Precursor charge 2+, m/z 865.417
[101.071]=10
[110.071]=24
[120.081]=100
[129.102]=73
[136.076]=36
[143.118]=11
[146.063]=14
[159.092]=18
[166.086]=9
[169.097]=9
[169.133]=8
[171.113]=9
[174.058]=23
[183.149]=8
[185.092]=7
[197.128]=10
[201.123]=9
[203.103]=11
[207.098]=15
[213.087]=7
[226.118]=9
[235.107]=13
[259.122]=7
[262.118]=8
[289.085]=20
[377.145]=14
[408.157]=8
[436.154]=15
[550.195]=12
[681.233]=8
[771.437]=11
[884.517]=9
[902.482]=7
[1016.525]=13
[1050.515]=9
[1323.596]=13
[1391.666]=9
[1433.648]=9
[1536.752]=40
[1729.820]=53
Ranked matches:
  (+42.01)-MDFNMKKLASDAGIF 0.99
Elemental formula: C77H120N18O23S2
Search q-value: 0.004
Annotation:
  120.081 immonium F
  146.063 a1
  166.086 y1
  174.058 b1
  289.085 b2
  377.145 internal-DFN
  408.157 a3
  436.154 b3
  550.195 b4
  681.233 b5
  1050.515 b8
  1323.596 b11
  1433.648 b13-H2O
  1729.820 precursor

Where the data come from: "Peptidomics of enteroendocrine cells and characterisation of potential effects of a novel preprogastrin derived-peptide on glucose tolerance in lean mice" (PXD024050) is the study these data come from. organism=Mus musculus. The samples were not digested with a protease. Instrument of acquisition: Q Exactive.